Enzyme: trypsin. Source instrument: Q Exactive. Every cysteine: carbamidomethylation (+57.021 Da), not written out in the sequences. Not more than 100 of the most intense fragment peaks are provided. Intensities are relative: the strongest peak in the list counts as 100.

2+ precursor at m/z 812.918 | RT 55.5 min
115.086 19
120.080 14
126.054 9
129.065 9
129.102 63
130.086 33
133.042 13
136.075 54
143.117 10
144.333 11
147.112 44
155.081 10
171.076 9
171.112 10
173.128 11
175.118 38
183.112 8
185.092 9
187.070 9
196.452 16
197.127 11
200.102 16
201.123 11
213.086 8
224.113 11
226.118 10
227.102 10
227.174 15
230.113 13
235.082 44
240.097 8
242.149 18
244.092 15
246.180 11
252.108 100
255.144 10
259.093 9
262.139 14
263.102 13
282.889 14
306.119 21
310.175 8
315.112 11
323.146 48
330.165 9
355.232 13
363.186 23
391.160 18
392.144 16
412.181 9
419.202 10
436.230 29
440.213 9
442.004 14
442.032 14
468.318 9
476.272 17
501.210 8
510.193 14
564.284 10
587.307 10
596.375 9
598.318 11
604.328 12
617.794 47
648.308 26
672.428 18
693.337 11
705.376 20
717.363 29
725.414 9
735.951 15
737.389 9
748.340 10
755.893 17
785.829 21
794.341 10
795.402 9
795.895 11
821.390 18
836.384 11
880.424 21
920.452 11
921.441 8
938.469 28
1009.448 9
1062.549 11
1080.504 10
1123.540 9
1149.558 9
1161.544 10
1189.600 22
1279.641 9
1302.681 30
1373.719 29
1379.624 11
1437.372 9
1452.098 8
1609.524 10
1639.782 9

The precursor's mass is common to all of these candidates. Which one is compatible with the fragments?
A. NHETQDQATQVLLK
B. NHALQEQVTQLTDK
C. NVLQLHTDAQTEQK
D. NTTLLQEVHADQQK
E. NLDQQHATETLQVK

NHALQEQVTQLTDK, candidate B. Count of matched b and y ions: 4 for A, 18 for B, 2 for C, 4 for D and 3 for E.

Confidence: 99%
Assigned peaks: 252.108 -> b2, 129.102 -> y1-H2O, 323.146 -> b3, 235.082 -> b2-NH3, 147.112 -> y1, 130.086 -> y1-NH3, 1302.681 -> y11, 1373.719 -> y12, 436.230 -> b4, 363.186 -> y3, 1189.600 -> y10, 306.119 -> b3-NH3, 705.376 -> y6, 821.390 -> b7, 755.893 -> y13++, 476.272 -> y4, 262.139 -> y2, 604.328 -> y5, 224.113 -> a2, 693.337 -> b6, 920.452 -> b8, 587.307 -> y5-NH3, 419.202 -> b4-NH3, 564.284 -> b5, 330.165 -> int LTD, 1149.558 -> b10